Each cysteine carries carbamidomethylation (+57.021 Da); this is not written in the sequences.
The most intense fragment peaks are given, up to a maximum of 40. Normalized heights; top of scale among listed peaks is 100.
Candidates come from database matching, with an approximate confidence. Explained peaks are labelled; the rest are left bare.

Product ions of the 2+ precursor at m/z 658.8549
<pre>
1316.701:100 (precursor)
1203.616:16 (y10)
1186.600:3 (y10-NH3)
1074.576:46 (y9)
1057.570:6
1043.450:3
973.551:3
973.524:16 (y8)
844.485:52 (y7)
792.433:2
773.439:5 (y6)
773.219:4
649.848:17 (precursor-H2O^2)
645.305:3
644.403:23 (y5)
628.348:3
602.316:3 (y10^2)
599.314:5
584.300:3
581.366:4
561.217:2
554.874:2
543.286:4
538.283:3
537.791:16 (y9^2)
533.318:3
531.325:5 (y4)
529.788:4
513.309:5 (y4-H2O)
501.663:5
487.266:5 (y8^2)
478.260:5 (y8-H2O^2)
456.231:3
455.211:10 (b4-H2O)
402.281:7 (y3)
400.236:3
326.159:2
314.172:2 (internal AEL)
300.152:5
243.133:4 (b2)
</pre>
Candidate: IETEAELERVK (secure)
Elemental formula: C56H97N15O21; Theoretical neutral mass: 1315.6983 Da; Error: -2.4 ppm; Matched intensity: 82%; Cleavages seen: 8 of 10; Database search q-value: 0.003; Protein: Major vault protein (MVP, Q3SYU9); Organism: Bos taurus; Neutral mass: 1315.695 Da; Order not fixed by the main ion series: R9-K11

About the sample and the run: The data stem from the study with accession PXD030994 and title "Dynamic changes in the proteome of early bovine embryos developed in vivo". Organism of origin: Bos taurus. Peptides were produced with trypsin as the protease. Instrument used: timsTOF Pro.